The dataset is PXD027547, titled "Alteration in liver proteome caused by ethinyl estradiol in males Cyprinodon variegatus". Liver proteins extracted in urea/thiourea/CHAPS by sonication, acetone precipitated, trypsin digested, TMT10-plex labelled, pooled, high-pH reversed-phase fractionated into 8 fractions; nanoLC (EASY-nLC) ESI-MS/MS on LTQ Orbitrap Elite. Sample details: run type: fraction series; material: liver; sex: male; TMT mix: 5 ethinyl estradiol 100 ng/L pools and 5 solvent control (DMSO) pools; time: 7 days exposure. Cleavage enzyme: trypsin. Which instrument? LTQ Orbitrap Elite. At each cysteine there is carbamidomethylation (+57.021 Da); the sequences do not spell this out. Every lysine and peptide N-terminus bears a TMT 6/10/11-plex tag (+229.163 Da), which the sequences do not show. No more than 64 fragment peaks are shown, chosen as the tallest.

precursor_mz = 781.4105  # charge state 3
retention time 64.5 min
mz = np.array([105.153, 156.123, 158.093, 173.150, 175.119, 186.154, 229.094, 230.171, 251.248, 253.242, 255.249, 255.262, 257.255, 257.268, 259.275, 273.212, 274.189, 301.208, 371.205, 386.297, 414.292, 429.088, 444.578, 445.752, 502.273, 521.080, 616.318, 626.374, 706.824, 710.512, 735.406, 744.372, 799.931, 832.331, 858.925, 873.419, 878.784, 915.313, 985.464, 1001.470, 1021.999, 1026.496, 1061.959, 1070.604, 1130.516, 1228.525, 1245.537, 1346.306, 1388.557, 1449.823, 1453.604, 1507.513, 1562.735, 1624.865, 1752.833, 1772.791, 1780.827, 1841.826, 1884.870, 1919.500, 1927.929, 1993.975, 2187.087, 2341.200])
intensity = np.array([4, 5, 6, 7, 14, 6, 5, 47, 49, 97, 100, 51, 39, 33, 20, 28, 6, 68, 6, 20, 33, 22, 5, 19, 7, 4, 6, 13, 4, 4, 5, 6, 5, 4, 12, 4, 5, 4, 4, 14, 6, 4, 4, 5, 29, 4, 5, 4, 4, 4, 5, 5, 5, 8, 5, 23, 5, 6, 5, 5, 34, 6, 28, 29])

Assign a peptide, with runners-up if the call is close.
  AIPDNKDEQEQNNNVR | 99%

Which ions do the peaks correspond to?
y1-17 158.093 | y1 175.119 | cleaved tag 230.171 | a1 273.212 | y2 274.189 | b1 301.208 | y3-17 371.205 | a2 386.297 | b2 414.292 | y4 502.273 | y5 616.318 | b4 626.374 | b9^2 735.406 | y6 744.372 | b10^2 799.931 | y12^2 858.925 | y7 873.419 | y8 1001.470 | b14-17^2 1026.496 | y9 1130.516 | y10-17 1228.525 | y10 1245.537

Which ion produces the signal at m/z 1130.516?
Peak m/z 1130.516 -> y9: the last 9 residues (EQEQNNNVR), charge 1+.

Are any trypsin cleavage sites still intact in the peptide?
1, after K6.

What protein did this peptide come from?
Villin-like (A0A3Q2DU36), residues 240 to 255; number of other genes with the same peptide: 1.